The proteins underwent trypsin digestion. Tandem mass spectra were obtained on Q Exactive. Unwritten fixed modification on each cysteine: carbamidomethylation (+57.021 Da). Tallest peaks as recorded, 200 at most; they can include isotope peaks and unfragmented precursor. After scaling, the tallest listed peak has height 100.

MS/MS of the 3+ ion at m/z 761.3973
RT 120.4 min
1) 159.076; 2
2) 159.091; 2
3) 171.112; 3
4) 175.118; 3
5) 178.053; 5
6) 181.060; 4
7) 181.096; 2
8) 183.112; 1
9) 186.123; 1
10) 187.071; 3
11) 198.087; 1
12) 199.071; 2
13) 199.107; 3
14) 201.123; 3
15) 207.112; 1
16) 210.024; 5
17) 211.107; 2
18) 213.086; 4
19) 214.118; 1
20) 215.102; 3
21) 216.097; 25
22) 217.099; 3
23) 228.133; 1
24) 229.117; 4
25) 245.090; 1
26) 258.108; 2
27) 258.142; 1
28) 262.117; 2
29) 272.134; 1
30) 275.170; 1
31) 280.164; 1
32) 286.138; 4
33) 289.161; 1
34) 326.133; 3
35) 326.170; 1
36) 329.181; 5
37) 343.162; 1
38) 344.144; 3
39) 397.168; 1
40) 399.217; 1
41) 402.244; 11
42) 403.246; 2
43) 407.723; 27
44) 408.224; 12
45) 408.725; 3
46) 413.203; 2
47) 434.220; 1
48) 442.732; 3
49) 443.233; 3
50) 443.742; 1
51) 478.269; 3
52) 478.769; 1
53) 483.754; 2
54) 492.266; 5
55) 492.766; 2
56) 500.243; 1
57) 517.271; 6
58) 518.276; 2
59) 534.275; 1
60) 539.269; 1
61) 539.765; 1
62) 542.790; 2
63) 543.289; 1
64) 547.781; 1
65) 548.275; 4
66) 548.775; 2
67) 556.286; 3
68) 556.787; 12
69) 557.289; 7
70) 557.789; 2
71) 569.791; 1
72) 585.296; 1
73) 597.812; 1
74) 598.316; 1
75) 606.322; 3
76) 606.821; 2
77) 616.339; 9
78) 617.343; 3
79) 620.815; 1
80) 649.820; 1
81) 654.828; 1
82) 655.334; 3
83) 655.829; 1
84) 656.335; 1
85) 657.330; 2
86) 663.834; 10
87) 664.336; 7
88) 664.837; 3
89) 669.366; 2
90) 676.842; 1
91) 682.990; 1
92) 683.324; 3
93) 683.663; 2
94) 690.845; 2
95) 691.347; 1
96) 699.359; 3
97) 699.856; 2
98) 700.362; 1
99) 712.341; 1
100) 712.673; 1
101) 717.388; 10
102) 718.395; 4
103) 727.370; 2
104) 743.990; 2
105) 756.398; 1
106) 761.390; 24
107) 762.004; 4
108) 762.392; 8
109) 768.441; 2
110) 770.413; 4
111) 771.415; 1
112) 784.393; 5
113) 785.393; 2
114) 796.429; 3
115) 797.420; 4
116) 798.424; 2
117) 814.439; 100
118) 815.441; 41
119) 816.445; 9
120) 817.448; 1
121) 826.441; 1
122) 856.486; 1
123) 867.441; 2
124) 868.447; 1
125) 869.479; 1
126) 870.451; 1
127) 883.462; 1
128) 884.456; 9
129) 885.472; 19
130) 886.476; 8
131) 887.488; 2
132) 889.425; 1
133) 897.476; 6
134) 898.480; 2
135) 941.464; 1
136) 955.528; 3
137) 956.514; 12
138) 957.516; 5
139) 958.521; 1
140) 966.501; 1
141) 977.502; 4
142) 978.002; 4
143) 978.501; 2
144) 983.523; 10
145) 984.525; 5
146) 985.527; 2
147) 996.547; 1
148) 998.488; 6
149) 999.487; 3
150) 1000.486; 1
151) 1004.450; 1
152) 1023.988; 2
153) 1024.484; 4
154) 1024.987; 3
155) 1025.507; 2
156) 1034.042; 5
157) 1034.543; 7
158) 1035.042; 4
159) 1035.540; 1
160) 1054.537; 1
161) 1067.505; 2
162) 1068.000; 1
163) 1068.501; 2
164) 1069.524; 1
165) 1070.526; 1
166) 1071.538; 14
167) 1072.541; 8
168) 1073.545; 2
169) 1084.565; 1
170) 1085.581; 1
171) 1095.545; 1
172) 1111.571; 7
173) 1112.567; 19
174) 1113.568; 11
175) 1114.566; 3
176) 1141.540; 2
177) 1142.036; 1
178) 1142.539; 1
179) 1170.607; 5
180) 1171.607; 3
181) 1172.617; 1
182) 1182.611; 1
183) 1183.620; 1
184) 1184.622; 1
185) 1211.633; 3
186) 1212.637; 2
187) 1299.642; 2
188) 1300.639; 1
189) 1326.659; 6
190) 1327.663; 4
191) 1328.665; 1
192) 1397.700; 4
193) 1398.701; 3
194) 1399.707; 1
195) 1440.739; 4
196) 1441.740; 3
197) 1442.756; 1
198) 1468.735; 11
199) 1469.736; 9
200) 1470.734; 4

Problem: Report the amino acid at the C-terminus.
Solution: R = arginine.

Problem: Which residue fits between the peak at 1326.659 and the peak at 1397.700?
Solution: The residue matching the gap of 71.041 is alanine (A), residue mass 71.037.

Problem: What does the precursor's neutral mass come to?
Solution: 2281.170 Da [(m/z − 1.00728) × 3].

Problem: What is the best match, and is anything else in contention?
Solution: SQLGDRLNVEVDAAPTVDLNR (99%)

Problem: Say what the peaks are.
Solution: y1 at 175.118, y2 at 289.161, y3 at 402.244, y4 at 517.271, y5 at 616.339, y6 at 717.388, y7 at 814.439, y7++ at 407.723, y8 at 885.472, y9 at 956.514, y10 at 1071.538, y11 at 1170.607, y12 at 1299.642, y18++ at 977.502, y19++ at 1034.042, b2 at 216.097, b3 at 329.181, b6 at 657.330, b7 at 770.413, b8 at 884.456, b8++ at 442.732, b9 at 983.523, b9++ at 492.266, b10 at 1112.567, b10++ at 556.787, b11 at 1211.633, b11++ at 606.322, b12 at 1326.659, b12++ at 663.834, b13 at 1397.700, b13++ at 699.359, b14 at 1468.735, b17++ at 883.462, b20++ at 1054.537, y2-NH3 at 272.134, y4-NH3 at 500.243, y7-H2O at 796.429, y7-NH3 at 797.420, b2-H2O at 198.087, b2-NH3 at 199.071, b8-NH3++ at 434.220, b9-NH3 at 966.501, b9-NH3++ at 483.754, b10-NH3 at 1095.545, b10-H2O++ at 547.781, b10-NH3++ at 548.275, b11-NH3++ at 597.812, b12-H2O++ at 654.828, b13-NH3++ at 690.845, a9 at 955.528, a10 at 1084.565, a14 at 1440.739, precursor+++ at 761.390, int DA-CO at 159.076, int LG at 171.112, int PT-H2O at 181.096, int TV-H2O at 183.112, int NV-CO at 186.123, int DA at 187.071, int PT at 199.107, int TV at 201.123, int VE-H2O at 211.107, int NV at 214.118, int VD at 215.102, int LN at 228.133, int VE at 229.117, int DAA at 258.108, int LGD at 286.138, int EVD-H2O at 326.133, int NVE at 343.162, int EVD at 344.144, int PTVD at 413.203, b2 13C at 217.099, y3 13C at 403.246, y7++ 13C at 408.224, y7++ 13C2 at 408.725, b8++ 13C at 443.233, b9++ 13C at 492.766, y4 13C at 518.276, b10-NH3++ 13C at 548.775, b10++ 13C at 557.289, b10++ 13C2 at 557.789, b11-NH3++ 13C at 598.316, b11++ 13C at 606.821, y5 13C at 617.343, b12++ 13C at 664.336, b12++ 13C2 at 664.837, b13-NH3++ 13C at 691.347, b13++ 13C at 699.856, b13++ 13C2 at 700.362, y6 13C at 718.395, b7 13C at 771.415, y7-NH3 13C at 798.424, y7 13C at 815.441, y7 13C2 at 816.445, y7 13C3 at 817.448, y8 13C at 886.476, y9 13C at 957.516, y9 13C2 at 958.521, y18++ 13C at 978.002, y18++ 13C2 at 978.501, b9 13C at 984.525, b9 13C2 at 985.527, y19++ 13C at 1034.543, y19++ 13C2 at 1035.042, y19++ 13C3 at 1035.540, y10 13C at 1072.541, y10 13C2 at 1073.545, b10 13C at 1113.568, b10 13C2 at 1114.566, y11 13C at 1171.607, y11 13C2 at 1172.617, b11 13C at 1212.637, y12 13C at 1300.639, b12 13C at 1327.663, b12 13C2 at 1328.665, b13 13C at 1398.701, b13 13C2 at 1399.707, a14 13C at 1441.740, b14 13C at 1469.736, b14 13C2 at 1470.734